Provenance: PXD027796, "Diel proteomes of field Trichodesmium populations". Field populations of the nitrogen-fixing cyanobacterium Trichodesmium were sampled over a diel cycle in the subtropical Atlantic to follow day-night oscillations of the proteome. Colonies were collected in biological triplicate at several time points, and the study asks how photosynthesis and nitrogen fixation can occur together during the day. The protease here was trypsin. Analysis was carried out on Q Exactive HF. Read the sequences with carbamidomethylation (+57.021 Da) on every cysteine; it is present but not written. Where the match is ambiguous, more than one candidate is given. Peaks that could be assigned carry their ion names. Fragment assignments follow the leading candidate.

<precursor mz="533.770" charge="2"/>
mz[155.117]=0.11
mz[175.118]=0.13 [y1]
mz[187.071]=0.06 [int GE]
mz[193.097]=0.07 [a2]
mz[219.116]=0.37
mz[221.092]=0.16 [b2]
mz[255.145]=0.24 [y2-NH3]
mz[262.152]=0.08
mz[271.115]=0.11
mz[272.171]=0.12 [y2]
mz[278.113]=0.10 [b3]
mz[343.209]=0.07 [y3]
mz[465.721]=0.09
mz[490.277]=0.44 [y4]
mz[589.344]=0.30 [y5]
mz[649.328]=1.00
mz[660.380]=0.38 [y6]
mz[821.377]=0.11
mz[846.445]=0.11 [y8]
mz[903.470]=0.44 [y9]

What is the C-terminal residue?
That is arginine (R).

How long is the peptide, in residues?
It contains 10 residues.

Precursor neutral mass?
It is 1065.525 Da, since (m/z − 1.00728) × 2 gives that value.

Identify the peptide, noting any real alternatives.
YGGEAVFAPR
Posterior probability: 99%

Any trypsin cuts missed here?
Zero.

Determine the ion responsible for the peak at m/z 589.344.
The identity of the m/z 589.344 peak is y5: the last 5 residues (VFAPR), charge 1+.

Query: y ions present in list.
y1, y2, y3, y4, y5, y6, y8 and y9.

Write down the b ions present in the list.
b2 and b3.